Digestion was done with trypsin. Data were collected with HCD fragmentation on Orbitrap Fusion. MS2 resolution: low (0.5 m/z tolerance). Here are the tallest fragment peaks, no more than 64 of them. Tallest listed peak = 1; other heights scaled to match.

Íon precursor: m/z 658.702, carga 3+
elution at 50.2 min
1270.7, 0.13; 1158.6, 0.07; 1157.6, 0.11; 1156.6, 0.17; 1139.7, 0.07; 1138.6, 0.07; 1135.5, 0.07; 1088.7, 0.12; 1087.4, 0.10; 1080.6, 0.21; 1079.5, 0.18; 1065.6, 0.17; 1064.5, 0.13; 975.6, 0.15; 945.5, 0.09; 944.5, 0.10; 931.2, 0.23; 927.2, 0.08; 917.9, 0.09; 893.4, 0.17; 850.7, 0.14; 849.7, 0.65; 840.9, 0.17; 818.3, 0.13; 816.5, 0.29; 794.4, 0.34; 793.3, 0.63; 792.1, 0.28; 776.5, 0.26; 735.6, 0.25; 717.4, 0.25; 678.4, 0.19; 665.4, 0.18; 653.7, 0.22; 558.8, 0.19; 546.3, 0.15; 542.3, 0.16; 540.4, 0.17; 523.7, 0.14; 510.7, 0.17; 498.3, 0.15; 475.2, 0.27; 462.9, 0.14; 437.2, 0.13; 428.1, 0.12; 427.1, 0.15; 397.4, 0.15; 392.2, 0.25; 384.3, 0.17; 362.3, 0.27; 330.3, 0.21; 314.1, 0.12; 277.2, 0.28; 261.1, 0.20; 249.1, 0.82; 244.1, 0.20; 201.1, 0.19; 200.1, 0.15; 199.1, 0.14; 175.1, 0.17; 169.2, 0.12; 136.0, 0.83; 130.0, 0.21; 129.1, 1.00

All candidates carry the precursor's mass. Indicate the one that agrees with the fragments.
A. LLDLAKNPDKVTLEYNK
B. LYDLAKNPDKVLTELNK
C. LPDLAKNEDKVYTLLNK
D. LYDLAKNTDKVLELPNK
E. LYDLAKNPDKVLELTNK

Best fit: E

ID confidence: secure, 99%
Assigned peaks:
129.1: y1-18
136.0: imm. Y
244.1: y2-17
249.1: a2
261.1: y2
277.2: b2
362.3: y3
392.2: b3
475.2: y4
717.4: y6
735.6: y13^2+
792.1: y14^2+
816.5: y7
818.3: b7
849.7: y15^2+
931.2: y16^2+
944.5: y8
1138.6: y10-18
1139.7: y10-17
1156.6: y10
1157.6: y10 isotope
1158.6: b10
1270.7: y11